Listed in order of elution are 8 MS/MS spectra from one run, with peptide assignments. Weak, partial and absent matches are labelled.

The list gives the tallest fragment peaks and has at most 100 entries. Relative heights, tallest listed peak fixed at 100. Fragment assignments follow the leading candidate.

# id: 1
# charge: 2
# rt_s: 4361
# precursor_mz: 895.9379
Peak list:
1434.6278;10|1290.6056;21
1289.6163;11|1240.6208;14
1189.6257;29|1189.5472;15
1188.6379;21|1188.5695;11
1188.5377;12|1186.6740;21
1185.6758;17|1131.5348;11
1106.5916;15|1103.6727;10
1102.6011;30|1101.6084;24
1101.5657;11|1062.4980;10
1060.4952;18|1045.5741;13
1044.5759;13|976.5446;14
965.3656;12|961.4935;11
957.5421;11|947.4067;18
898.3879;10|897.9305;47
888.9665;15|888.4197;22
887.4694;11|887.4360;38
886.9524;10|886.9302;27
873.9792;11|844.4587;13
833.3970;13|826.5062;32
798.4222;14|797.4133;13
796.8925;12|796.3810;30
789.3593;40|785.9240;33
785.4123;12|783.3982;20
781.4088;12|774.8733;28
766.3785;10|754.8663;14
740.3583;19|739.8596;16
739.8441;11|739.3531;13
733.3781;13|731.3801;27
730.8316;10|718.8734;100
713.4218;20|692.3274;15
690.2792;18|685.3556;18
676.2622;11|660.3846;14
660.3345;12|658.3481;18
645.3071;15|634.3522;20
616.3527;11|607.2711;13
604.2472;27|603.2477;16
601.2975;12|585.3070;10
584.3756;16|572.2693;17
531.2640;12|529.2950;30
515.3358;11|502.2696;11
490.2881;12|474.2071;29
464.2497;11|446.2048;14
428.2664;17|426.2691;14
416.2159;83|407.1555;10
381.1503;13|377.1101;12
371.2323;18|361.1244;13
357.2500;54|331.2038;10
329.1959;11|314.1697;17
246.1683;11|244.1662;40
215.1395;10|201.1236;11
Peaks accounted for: 201.1236 (b2) | 314.1697 (ALE internal) | 371.2323 (b4) | 416.2159 (y4) | 474.2071 (y8(2+)) | 502.2696 (b5) | 529.2950 (y5) | 585.3070 (b6-18) | 645.3071 (y12(2+)) | 658.3481 (y6) | 660.3345 (b7) | 730.8316 (y14-17(2+)) | 731.3801 (b8) | 844.4587 (b9) | 886.9302 (prec-18(2+)) | 887.4360 (prec-17(2+)) | 947.4067 (y8) | 1060.4952 (y9) | 1131.5348 (y10) | 1188.5695 (y11) | 1289.6163 (y12)
Proposed sequence: SLIGMTGALEC[Carbamidomethyl]ELPN[Deamidated]GK 0.55

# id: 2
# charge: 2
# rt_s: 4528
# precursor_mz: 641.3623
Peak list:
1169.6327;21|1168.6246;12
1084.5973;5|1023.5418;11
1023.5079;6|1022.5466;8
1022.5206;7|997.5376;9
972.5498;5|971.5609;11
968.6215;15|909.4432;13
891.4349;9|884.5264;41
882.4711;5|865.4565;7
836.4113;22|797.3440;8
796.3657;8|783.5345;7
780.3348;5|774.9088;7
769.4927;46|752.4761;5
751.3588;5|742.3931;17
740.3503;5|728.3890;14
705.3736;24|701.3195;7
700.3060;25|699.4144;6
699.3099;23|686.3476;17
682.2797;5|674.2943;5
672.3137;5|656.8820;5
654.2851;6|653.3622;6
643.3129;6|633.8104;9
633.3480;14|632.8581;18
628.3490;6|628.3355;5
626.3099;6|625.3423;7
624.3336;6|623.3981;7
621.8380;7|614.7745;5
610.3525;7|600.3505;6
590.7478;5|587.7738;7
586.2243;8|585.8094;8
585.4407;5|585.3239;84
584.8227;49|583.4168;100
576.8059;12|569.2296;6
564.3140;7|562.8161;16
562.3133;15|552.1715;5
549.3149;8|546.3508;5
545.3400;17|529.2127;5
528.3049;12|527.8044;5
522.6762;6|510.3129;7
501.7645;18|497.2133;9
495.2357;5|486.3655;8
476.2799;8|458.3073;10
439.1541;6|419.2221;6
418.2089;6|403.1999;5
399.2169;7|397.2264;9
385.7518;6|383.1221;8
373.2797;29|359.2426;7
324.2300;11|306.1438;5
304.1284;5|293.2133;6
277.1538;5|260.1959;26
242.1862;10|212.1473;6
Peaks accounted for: 242.1862 (y2-18) | 260.1959 (y2) | 324.2300 (PLL internal) | 373.2797 (y3) | 397.2264 (WPL internal) | 486.3655 (y4) | 527.8044 (y9(2+)) | 583.4168 (y5) | 584.8227 (y10(2+)) | 632.8581 (prec-17(2+)) | 682.2797 (b6-17) | 699.3099 (b6) | 752.4761 (y6-17) | 769.4927 (y6) | 796.3657 (b7) | 884.5264 (y7) | 891.4349 (b8-18) | 909.4432 (b8) | 971.5609 (y8) | 1022.5206 (b9) | 1168.6246 (y10)
Proposed sequence: LNT[Dehydrated]SDWPLLLK 0.80 / LNTS[Dehydrated]DWPLLLK 0.05
The peaks do not settle the modification site.

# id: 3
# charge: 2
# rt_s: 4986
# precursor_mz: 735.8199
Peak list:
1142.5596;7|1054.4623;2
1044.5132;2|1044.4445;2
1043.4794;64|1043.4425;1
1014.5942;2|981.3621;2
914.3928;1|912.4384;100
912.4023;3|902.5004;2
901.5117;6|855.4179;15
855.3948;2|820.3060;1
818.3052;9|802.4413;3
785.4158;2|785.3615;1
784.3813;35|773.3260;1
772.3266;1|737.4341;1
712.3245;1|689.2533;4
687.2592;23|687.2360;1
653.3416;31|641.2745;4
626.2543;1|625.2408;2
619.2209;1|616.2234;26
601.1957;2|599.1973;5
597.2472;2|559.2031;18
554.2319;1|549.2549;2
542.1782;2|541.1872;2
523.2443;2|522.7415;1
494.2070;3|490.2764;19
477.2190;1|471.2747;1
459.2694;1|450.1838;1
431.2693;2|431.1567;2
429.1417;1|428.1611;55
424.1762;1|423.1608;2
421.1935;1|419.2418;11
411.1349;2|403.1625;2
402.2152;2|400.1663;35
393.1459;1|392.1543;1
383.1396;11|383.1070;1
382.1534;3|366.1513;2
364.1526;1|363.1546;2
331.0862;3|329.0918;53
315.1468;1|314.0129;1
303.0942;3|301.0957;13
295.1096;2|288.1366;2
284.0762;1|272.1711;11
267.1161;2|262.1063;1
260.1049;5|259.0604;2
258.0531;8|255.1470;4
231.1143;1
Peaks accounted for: 231.1143 (VM internal) | 255.1470 (y2-17) | 258.0531 (b2) | 260.1049 (MGA internal) | 267.1161 (MY-28 internal) | 272.1711 (y2) | 288.1366 (VMG internal) | 295.1096 (MY internal) | 301.0957 (a3) | 329.0918 (b3) | 366.1513 (AMY internal) | 400.1663 (a4) | 402.2152 (y3-17) | 411.1349 (b4-17) | 419.2418 (y3) | 428.1611 (b4) | 490.2764 (y4) | 541.1872 (b5-18) | 542.1782 (b5-17) | 559.2031 (b5) | 599.1973 (b6-17) | 616.2234 (b6) | 653.3416 (y5) | 687.2592 (b7) | 784.3813 (y6) | 818.3052 (b8) | 855.4179 (y7) | 912.4384 (y8) | 981.3621 (b9) | 1043.4794 (y9) | 1142.5596 (y10)
Proposed sequence: C[Carbamidomethyl]N[Ammonia-loss]AVMGAMYAFPR 0.75

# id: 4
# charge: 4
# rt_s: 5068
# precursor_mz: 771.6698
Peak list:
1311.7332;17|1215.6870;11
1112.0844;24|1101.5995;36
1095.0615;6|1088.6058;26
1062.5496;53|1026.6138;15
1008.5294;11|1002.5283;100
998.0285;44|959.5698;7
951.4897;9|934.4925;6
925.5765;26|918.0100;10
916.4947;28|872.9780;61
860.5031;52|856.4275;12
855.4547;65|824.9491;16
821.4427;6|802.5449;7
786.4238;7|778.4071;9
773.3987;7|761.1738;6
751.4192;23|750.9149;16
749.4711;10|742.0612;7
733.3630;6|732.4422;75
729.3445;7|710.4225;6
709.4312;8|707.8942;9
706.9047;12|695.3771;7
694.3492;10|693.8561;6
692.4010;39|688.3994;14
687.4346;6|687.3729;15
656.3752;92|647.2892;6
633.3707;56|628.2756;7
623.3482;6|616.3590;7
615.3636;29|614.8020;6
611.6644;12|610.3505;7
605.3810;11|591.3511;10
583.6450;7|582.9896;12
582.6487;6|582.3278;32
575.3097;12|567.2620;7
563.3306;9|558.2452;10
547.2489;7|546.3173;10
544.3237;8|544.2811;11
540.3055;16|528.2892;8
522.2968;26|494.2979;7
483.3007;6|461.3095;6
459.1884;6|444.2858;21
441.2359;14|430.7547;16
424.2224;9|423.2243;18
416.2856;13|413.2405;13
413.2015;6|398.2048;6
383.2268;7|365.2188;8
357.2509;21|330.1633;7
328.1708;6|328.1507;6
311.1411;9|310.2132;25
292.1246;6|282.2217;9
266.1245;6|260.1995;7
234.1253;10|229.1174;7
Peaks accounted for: 260.1995 (y2) | 416.2856 (y4) | 528.2892 (y9-17(2+)) | 582.3278 (y15(3+)) | 750.9149 (y13(2+)) | 751.4192 (y13(2+) 13C) | 872.9780 (y15(2+)) | 916.4947 (y16(2+)) | 959.5698 (b9) | 998.0285 (y17(2+)) | 1062.5496 (y18(2+)) | 1088.6058 (b10)
Proposed sequence: IHPISAVQIEYSPFSLDIEREEIGVLK isolated at M+1 0.90
PTMs: none
Order not fixed by the main ion series: I1-I9, P13-F14, S15-I23, G24-V25, L26-K27

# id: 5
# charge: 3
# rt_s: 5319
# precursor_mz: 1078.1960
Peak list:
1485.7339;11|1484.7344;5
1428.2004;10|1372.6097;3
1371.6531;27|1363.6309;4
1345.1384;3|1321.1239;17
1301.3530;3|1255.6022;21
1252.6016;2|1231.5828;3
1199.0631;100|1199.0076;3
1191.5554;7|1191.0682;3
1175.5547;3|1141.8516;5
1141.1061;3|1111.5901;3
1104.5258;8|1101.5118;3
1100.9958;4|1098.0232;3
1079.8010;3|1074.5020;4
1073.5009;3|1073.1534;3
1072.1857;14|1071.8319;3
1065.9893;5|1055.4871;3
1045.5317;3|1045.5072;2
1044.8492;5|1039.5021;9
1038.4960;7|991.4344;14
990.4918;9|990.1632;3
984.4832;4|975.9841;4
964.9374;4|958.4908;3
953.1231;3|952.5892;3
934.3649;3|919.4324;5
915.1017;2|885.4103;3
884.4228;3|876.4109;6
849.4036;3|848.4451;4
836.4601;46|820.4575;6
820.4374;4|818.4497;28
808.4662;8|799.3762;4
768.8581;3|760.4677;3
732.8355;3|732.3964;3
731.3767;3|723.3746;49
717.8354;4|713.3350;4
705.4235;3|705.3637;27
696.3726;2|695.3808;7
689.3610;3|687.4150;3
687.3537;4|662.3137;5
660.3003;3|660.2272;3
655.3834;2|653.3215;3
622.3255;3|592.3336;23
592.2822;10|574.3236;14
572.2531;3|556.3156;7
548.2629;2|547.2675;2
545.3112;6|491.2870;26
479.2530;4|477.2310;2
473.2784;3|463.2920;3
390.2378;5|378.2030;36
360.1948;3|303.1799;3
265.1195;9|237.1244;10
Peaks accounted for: -
Proposed sequence: unknown

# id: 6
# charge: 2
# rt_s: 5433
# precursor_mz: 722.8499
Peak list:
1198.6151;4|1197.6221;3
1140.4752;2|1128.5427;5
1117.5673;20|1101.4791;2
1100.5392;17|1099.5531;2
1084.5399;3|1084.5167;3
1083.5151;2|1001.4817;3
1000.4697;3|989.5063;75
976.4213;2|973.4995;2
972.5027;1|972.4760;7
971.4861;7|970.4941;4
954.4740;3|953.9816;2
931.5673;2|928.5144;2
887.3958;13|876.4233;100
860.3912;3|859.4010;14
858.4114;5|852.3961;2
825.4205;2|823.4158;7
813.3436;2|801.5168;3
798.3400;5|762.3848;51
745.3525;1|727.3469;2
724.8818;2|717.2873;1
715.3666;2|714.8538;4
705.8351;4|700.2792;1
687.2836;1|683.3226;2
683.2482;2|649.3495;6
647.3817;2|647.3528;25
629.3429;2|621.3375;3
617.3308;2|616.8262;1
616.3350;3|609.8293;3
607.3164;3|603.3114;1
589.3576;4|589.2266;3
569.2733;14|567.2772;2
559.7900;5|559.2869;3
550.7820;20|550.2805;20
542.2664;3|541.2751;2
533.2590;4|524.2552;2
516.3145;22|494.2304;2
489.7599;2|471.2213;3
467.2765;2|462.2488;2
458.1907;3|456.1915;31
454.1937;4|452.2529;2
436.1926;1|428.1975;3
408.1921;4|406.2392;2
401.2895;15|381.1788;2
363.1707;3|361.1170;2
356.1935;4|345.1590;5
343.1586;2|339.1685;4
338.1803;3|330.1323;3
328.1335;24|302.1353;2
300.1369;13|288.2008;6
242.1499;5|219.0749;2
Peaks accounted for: 242.1499 (IQ internal) | 288.2008 (y2) | 300.1369 (a3) | 328.1335 (b3) | 343.1586 (LND internal) | 356.1935 (QLN internal) | 361.1170 (NDM internal) | 401.2895 (y3) | 428.1975 (a4) | 456.1915 (b4) | 471.2213 (QLND internal) | 516.3145 (y4) | 550.2805 (y9-18(2+)) | 550.7820 (y9-17(2+)) | 559.2869 (y9(2+)) | 569.2733 (b5) | 607.3164 (y10-17(2+)) | 629.3429 (y5-18) | 647.3528 (y5) | 683.3226 (b6) | 745.3525 (y6-17) | 762.3848 (y6) | 798.3400 (b7) | 858.4114 (y7-18) | 859.4010 (y7-17) | 876.4233 (y7) | 971.4861 (y8-18) | 972.4760 (y8-17) | 989.5063 (y8) | 1099.5531 (y9-18) | 1100.5392 (y9-17) | 1117.5673 (y9) | 1140.4752 (b10-17)
Proposed sequence: C[Pyro-carbamidomethyl]AIQLNDMDLIR 0.70

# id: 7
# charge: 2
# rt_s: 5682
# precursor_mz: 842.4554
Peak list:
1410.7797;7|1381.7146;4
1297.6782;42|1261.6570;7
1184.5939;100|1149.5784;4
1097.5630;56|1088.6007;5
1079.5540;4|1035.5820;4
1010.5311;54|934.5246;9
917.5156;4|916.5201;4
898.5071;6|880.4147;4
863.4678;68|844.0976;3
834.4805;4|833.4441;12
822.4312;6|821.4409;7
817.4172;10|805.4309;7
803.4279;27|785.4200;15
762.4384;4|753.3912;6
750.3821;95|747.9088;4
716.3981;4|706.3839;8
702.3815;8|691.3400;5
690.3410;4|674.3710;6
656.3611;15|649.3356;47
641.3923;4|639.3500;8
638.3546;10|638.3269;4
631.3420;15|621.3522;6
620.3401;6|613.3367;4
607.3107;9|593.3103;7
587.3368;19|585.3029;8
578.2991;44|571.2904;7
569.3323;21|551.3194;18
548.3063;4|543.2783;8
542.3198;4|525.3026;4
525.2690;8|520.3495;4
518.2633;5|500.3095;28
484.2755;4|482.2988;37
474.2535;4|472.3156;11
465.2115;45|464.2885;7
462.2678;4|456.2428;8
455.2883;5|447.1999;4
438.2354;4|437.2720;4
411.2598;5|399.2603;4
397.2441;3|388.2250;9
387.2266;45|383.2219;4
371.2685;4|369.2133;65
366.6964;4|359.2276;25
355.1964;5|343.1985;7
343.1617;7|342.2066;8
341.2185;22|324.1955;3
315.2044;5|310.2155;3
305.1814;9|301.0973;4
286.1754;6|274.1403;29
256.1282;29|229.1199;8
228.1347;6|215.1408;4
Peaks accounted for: 215.1408 (TI internal) | 256.1282 (b3-18) | 274.1403 (b3) | 286.1754 (ATI internal) | 305.1814 (y3) | 359.2276 (a4) | 369.2133 (b4-18) | 387.2266 (b4) | 399.2603 (ATIL internal) | 472.3156 (a5) | 482.2988 (b5-18) | 500.3095 (b5) | 569.3323 (b6-18) | 578.2991 (y5) | 587.3368 (b6) | 649.3356 (y6) | 656.3611 (b7-18) | 674.3710 (b7) | 747.9088 (y14-17(2+)) | 750.3821 (y7) | 803.4279 (b8-18) | 821.4409 (b8) | 833.4441 (prec-18(2+)) | 863.4678 (y8) | 916.5201 (b9-18) | 917.5156 (b9-18 13C) | 934.5246 (b9) | 1010.5311 (y9) | 1035.5820 (b10) | 1079.5540 (y10-18) | 1088.6007 (b11-18) | 1097.5630 (y10) | 1184.5939 (y11) | 1297.6782 (y12) | 1410.7797 (y13)
Proposed sequence: TATILSSFLTAVC[Propionamide]SAK 0.75

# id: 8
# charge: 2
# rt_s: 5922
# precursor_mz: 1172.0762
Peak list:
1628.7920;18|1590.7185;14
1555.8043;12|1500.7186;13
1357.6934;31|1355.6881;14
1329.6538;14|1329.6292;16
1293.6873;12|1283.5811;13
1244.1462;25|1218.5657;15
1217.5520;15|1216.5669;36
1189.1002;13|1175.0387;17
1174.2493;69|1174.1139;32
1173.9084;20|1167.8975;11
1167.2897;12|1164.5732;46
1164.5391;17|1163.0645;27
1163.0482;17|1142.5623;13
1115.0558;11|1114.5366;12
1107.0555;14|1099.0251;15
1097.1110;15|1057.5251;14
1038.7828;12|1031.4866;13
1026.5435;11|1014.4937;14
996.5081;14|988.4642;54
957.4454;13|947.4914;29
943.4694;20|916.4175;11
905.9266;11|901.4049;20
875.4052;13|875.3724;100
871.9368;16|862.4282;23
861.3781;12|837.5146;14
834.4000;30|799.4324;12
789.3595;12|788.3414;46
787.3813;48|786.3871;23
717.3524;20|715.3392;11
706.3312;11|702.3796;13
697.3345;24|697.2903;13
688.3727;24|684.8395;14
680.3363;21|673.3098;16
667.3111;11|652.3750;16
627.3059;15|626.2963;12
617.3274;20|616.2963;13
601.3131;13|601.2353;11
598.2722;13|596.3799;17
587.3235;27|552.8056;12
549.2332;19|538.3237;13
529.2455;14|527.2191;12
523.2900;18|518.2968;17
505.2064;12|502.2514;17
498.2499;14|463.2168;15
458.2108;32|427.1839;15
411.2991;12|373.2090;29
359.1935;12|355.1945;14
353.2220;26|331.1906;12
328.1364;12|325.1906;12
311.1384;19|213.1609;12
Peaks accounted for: 311.1384 (b2) | 355.1945 (y3-18) | 373.2090 (y3) | 458.2108 (b3) | 502.2514 (y4) | 616.2963 (y5) | 626.2963 (b5-18) | 673.3098 (y6) | 697.3345 (b6-18) | 715.3392 (b6) | 786.3871 (b7) | 788.3414 (y7) | 875.3724 (y8) | 901.4049 (b8) | 943.4694 (y18(2+)) | 988.4642 (y9) | 1014.4937 (b9) | 1163.0645 (prec-18(2+)) | 1216.5669 (y11) | 1329.6538 (y12) | 1355.6881 (b12) | 1555.8043 (b14) | 1628.7920 (y15)
Proposed sequence: FYFVSAADLLDILSN[Deamidated]GNEPEK 0.98
PTMs: deamidation on N15
Order not fixed by the main ion series: F1-Y2, V4-A6, D11-I12, P19-K21

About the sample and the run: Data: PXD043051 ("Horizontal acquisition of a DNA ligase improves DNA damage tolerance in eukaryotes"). The material is from Adineta vaga. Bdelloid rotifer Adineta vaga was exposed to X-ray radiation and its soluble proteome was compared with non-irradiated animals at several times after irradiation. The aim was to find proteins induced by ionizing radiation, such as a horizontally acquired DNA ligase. Recorded for this sample: material: whole animal soluble protein extract. The protein sample was treated with trypsin for digestion. Acquisition was done on timsTOF Pro.